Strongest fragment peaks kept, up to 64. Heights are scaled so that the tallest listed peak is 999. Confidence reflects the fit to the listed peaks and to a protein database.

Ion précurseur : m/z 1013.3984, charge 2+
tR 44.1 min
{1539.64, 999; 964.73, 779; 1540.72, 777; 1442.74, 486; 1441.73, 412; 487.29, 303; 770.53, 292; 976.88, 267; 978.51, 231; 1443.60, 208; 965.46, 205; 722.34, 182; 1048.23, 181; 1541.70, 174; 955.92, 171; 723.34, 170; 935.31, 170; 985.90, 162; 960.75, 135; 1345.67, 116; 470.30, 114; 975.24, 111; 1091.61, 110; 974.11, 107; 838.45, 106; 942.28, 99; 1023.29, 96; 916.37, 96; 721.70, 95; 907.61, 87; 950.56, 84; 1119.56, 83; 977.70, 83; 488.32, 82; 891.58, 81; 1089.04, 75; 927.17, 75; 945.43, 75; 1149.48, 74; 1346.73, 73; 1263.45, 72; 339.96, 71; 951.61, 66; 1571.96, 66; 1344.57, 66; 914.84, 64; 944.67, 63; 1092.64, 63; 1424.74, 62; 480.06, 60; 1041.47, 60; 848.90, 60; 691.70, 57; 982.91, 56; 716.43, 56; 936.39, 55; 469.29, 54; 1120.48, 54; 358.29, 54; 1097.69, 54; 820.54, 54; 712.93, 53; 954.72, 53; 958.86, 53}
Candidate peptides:
* NDQEPPPEALDFS(ph)DDEK | 99%
Molecular formula: C82H121N20O38P | Monoisotopic mass: 2024.7888 Da | Mass error: -3.2 ppm | Explained intensity: 64% | Protein: H/ACA ribonucleoprotein complex non-core subunit NAF1 (NAF1, Q96HR8) | Residues: 303-319 | Observed mass: 2024.782 Da
Peak identities:
820.54,y6
935.31,y7
1119.56,y9
1345.67,y11
1442.74,y12
1539.64,y13
770.53,y13++
358.29,b3
487.29,b4
978.51,b9
1091.61,b10
722.34,y6-H3PO4
950.56,y8-H3PO4
1344.57,y12-H3PO4
1424.74,y12-H2O
712.93,y12-H2O++
1441.73,y13-H3PO4
469.29,b4-H2O
470.30,b4-NH3
721.70,y13-H3PO4++ or y12++
907.61,b8 or y16-H3PO4++
964.73,prec-H3PO4++
488.32,b4 isotope
936.39,y7 isotope
1092.64,b10 isotope
1120.48,y9 isotope
1346.73,y11 isotope
1443.60,y12 isotope
1540.72,y13 isotope

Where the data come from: The sample originates from Homo sapiens. Conditions of this sample: strain: HEK293 SHP2 knockout; material: cells; genotype: wild-type SHP2; treatment: EGF; extract: global, PT66 phosphotyrosine antibody and PolyMAC enrichment. The digestion used trypsin. Fragmentation by CID; spectra measured on LTQ Orbitrap Velos. Fragments were measured at unit resolution, so match them within 0.5 m/z.